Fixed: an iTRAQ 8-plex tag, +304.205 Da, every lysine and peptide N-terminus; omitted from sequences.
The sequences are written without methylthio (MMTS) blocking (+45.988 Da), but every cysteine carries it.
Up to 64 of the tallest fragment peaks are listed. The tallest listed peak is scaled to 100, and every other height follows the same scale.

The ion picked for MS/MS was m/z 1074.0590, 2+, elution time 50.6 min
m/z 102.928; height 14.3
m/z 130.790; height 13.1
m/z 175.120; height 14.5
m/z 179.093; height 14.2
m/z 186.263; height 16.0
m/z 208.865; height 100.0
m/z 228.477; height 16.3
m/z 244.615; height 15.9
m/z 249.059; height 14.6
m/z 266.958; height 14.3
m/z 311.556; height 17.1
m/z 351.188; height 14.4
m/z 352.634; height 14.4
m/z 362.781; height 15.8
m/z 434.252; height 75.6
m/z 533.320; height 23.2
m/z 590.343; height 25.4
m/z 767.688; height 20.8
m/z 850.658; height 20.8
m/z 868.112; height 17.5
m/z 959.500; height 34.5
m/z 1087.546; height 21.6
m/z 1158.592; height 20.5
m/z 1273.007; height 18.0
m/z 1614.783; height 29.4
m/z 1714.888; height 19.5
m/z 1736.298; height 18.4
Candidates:
1. EVGAQEAAQGSAALGWAAR | 90%
Modified residues: only the fixed ones | Formula: C85[13C]7H147N28[15N]O30 | Monoisotopic mass: 2146.1074 Da | Cleavages seen: 7 of 18 | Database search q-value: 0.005 | Protein match: cinnamyl-alcohol dehydrogenase (LOC123111914, A0A3B6LKD9) | Protein positions: 59-77 | Organism: Triticum aestivum
Peaks accounted for: 434.25 (b1), 959.50 (y10), 1614.78 (y17), 590.34 (b3), 533.32 (b2), 1087.55 (y11), 1158.59 (y12), 175.12 (y1)

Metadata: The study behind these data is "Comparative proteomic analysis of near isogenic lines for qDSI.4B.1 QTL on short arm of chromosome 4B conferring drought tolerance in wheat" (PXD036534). Source organism: Triticum aestivum. Flag leaf protein extracted in SDS buffer, chloroform/methanol precipitated, trypsin digested, reduced/alkylated (TCEP/MMTS), iTRAQ 8-plex labelled and pooled; high-pH C18 fractionation into 12 fractions; nanoLC C18 on Q Exactive HF, data-dependent MS/MS. Proteolysis was carried out with trypsin. Run on Q Exactive HF.